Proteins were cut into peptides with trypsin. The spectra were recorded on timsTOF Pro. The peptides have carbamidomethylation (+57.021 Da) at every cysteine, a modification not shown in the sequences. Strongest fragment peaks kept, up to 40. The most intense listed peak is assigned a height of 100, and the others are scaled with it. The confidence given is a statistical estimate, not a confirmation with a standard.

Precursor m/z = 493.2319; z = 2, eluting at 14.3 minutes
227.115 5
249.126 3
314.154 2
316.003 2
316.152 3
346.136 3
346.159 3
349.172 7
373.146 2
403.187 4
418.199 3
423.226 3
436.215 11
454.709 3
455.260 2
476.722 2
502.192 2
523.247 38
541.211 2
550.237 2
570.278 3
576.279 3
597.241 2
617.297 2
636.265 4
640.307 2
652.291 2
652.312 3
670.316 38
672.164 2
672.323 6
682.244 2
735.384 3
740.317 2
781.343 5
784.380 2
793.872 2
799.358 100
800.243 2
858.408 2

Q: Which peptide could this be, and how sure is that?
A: SVEFSSSSR
Est. probability: 99%

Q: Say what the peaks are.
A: 316.152: b3, 436.215: y4, 523.247: y5, 670.316: y6, 781.343: y7-H2O, 799.358: y7

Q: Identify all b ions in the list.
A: b3.

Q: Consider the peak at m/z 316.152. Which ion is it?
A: m/z 316.152 = b3; the first 3 residues (SVE), charge 1+.

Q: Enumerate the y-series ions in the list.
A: y4, y5, y6 and y7.

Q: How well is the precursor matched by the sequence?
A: A theoretical m/z of 493.2329 puts the error at -2.0 ppm.